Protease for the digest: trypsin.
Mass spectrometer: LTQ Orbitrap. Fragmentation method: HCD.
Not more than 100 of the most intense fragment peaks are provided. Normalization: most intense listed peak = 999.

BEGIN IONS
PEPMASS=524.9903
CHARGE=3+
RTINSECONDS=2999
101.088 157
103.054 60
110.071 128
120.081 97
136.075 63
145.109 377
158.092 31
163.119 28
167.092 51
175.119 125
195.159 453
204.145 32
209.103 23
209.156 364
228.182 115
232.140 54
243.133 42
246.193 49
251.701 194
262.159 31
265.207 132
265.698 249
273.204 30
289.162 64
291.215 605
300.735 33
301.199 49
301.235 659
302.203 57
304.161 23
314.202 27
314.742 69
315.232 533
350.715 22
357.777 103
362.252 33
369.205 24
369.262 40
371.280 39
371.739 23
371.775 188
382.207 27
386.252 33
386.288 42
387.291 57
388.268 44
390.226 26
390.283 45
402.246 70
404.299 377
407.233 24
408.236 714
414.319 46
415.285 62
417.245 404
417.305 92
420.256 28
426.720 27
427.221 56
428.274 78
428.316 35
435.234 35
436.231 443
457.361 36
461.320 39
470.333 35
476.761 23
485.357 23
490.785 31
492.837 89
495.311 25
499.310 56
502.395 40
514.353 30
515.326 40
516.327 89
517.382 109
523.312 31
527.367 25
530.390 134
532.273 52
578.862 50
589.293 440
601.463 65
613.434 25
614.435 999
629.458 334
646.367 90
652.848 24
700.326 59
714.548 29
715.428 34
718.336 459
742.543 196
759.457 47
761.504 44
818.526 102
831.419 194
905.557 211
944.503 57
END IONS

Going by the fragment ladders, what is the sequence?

Converting the precursor at m/z 524.9903 (3+) to neutral mass gives 1571.949 Da.

From the C-terminus, the y series, with water plus one proton (19.018) as its origin:
y1 175.119: +156.101 = R
y2 304.161: +129.042 = E
y3 417.245: +113.084 = L/I
y4 532.273: +115.028 = D
y5 589.293: +57.020 = G
y6 718.336: +129.043 = E
y7 831.419: +113.083 = L/I
y8 944.503: +113.084 = L/I
How far from the last y ion to MH+? 628.45 = an unresolved gap

The b ladder begins at 1.007 (a proton) and is read from the N-terminus:
b1 417.305: +416.298 = K(+144.10) with the terminal +144.10
b2 530.390: +113.085 = L/I
b3 629.458: +99.068 = V
b4 742.543: +113.085 = L/I

So the match is [iTRAQ4plex]-K[iTRAQ4plex]LVIIEGDLER, and its mass works out to 1571.949 Da. Note that the steps do not separate L from I.

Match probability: 0.99
Fragment matches:
  145.109 intact tag
  158.092 y1-NH3
  175.119 y1
  209.156 b1^2+
  265.698 b2^2+
  304.161 y2
  315.232 b3^2+
  371.775 b4^2+
  417.245 y3
  417.305 b1
  428.316 b5^2+
  492.837 b6^2+
  502.395 a2
  530.390 b2
  532.273 y4
  578.862 b8^2+
  589.293 y5
  601.463 a3
  629.458 b3
  700.326 y6-H2O
  714.548 a4
  718.336 y6
  742.543 b4
  831.419 y7
  944.503 y8